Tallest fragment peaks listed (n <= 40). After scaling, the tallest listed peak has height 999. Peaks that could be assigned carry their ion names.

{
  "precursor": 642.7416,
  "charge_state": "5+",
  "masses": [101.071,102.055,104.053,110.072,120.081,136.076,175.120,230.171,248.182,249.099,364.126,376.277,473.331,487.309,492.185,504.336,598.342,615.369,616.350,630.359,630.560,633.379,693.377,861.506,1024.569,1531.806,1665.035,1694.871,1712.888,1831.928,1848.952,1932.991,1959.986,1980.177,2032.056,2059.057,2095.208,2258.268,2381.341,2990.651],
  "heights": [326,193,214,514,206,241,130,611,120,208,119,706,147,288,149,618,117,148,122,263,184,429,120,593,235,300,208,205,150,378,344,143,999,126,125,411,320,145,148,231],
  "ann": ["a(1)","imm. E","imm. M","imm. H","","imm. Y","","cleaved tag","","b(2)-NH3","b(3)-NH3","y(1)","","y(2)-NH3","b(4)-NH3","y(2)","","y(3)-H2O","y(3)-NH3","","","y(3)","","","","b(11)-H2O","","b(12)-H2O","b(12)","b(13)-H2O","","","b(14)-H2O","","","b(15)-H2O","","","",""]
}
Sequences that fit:
* QHDQLEAQK[TMT6plex]LEYHQVIQQMEQK[TMT6plex]: 0.60
* something unlisted: 0.40

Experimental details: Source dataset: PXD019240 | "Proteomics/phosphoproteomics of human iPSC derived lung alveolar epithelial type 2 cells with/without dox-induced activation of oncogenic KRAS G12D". The sample derives from Homo sapiens. Conditions of this sample: strain: iPSC line with NKX2-1 GFP and SFTPC tdTomato reporters; material: iPSC-derived alveolar epithelial type 2 cells; genotype: doxycycline-inducible KRAS G12D in AAVS1; extract: whole proteome; tmt mix: doxycycline vs vehicle. Protease for the digest: trypsin. Instrument for these spectra: Q Exactive HF-X. The peak lists were processed by MaxQuant, which moves fragments of known charge to their 1+ m/z.